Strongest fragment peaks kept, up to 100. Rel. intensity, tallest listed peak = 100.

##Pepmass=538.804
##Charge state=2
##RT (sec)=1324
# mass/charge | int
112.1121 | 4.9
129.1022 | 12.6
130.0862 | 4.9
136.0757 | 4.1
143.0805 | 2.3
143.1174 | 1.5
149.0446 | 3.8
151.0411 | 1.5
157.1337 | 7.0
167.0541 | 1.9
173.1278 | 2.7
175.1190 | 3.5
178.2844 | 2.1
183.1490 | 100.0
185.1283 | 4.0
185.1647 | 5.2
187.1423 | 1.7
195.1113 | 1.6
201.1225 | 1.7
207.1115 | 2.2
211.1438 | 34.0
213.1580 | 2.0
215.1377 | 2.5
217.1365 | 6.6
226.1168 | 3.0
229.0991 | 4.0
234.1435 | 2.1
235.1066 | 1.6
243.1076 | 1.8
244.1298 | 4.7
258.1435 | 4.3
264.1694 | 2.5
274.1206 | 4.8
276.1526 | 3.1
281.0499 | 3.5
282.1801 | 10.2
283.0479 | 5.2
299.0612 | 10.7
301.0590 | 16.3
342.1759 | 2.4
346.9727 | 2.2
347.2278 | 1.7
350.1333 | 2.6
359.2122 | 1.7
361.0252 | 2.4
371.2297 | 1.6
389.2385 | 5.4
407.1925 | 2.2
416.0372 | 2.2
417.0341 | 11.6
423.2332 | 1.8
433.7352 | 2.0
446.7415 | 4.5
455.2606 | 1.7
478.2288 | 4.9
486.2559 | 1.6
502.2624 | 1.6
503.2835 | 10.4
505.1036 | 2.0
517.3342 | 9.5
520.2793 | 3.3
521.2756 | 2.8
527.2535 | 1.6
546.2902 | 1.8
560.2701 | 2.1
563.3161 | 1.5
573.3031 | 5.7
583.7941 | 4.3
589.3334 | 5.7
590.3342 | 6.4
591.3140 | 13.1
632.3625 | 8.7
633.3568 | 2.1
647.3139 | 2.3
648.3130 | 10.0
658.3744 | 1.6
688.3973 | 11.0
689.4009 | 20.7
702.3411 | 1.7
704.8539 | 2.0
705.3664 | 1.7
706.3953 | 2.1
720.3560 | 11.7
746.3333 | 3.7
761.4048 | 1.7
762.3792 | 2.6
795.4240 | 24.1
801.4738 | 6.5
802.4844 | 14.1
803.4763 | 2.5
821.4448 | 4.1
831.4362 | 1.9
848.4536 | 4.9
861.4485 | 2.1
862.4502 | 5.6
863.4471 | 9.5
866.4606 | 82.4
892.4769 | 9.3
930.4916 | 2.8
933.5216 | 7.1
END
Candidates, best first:
- (+26)-ALAYDKLEK	30%
- none of these	70%
Neutral mass: 1075.593 Da
Fragment annotation: 129.1022 y1-H2O+, 130.0862 y1-NH3+, 136.0757 immonium Y, 157.1337 internal LA-CO, 183.1490 a2+, 185.1283 internal LA, 207.1115 internal AY-CO, 211.1438 b2+, 235.1066 internal AY, 244.1298 internal DK, 258.1435 y2-H2O+, 264.1694 b3-H2O+, 276.1526 y2+, 282.1801 b3+, 350.1333 internal AYD, 371.2297 y3-H2O+, 389.2385 y3+, 407.1925 internal YDK, 433.7352 y7++, 478.2288 internal AYDK, 486.2559 internal DKLE, 517.3342 y4+, 520.2793 internal YDKL, 560.2701 b5+, 632.3625 y5+, 795.4240 y6+, 848.4536 y7-H2O+, 866.4606 y7+, 930.4916 b8+

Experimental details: Digestion enzyme: trypsin. These are HCD spectra acquired on Orbitrap Fusion Lumos.